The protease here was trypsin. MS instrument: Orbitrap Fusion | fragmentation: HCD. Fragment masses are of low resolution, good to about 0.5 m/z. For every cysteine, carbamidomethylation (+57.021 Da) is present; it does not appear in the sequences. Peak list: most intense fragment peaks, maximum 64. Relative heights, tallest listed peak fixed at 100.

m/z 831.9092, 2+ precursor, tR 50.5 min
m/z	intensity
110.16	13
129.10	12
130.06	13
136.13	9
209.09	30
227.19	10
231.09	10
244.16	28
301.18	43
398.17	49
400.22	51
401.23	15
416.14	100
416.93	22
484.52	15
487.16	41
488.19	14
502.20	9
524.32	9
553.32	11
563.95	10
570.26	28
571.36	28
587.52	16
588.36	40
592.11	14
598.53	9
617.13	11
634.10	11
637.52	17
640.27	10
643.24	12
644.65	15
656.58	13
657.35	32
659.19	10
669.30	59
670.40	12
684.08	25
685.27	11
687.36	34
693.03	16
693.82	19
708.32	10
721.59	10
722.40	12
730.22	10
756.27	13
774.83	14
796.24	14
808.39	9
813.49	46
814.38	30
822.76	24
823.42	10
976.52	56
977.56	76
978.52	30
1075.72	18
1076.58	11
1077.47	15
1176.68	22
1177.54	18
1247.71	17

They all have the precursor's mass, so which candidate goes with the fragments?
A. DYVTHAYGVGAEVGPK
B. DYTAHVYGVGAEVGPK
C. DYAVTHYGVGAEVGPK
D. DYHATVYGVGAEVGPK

D
b and y ions with a match: 12 for A, 12 for B, 10 for C and 16 for D.

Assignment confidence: high
Matched peaks:
244.16 → y2
301.18 → y3
400.22 → y4
657.35 → y7
813.49 → y9
976.52 → y10
1075.72 → y11
1176.68 → y12
1247.71 → y13
693.03 → y14++
416.14 → b3
487.16 → b4
588.36 → b5
687.36 → b6
129.10 → y1-H2O
130.06 → y1-NH3
398.17 → b3-H2O
570.26 → b5-H2O
669.30 → b6-H2O
822.76 → precursor-H2O++
110.16 → Imm-H
136.13 → Imm-Y
401.23 → y4 isotope
488.19 → b4 isotope
670.40 → b6-H2O isotope
814.38 → y9 isotope
1076.58 → y11 isotope
1177.54 → y12 isotope